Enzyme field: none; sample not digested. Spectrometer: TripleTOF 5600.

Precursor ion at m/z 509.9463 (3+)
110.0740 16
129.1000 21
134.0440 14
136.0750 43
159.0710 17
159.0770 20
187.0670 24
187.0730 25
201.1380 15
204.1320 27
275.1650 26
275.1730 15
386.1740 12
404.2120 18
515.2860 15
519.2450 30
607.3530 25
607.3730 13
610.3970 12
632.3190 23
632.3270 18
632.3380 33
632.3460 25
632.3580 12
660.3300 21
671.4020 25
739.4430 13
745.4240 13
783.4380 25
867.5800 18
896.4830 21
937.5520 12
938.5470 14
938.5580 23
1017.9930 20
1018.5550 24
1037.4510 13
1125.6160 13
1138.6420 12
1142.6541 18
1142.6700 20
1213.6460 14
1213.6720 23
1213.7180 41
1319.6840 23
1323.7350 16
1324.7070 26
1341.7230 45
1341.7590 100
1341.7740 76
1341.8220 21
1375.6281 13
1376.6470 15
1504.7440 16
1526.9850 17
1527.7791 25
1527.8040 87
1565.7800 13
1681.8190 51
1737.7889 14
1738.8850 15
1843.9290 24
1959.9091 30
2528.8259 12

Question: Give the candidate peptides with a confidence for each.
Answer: GEQAIRQILDEAGK [0.99]

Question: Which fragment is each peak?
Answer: y1-H2O (129.1000), a2 (159.0770), b2 (187.0730), y2 (204.1320), y3 (275.1730), b4 (386.1740), y4 (404.2120), y9^2 (515.2860), y5 (519.2450), y11^2 (607.3530), y6 (632.3270), y12^2 (671.4020), y7 (745.4240), b7 (783.4380), b8 (896.4830), y10-NH3 (1125.6160), y10 (1142.6541), y11 (1213.6720), y12-H2O (1323.7350), b12 (1324.7070), y12 (1341.7590), precursor (1527.8040)

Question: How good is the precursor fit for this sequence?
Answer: Since the calculated m/z is 509.9424, the error works out to +7.7 ppm.

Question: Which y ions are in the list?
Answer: y2, y3, y4, y5, y6, y7, y9, y10, y11 and y12.

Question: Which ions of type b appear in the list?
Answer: b2, b4, b7, b8 and b12.